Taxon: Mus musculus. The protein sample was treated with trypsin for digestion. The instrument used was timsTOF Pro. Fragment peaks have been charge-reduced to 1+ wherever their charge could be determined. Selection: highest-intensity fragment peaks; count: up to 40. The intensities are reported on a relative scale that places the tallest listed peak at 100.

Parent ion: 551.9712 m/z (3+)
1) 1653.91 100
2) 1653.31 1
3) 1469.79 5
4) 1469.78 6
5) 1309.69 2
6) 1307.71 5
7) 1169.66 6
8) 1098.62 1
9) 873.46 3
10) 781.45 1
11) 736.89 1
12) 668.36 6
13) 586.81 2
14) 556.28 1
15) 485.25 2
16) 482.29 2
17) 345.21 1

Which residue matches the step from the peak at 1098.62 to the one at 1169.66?
The spacing comes out at 71.04. That corresponds to alanine (A), residue mass 71.04.

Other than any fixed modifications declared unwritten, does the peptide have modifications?
No, nothing to report.

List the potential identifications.
1. ALYHAGLFLWHIGR | 0.99

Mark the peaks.
482.29: y4
668.36: y5 +W
781.45: y6 +L
1098.62: y9 +GLF
1169.66: y10 +A
1469.78: y12 +YH
485.25: b4
556.28: b5 +A
873.46: b8 +GLF
586.81: b10++ +LW
1309.69: b11 +H
1653.91: precursor

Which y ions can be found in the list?
y4, y5, y6, y9, y10 and y12.

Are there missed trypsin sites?
It has none.

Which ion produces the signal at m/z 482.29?
Assignment for m/z 482.29: y4, i.e. the last 4 residues (HIGR), charge 1+.

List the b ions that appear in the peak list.
b4, b5, b8, b10 and b11.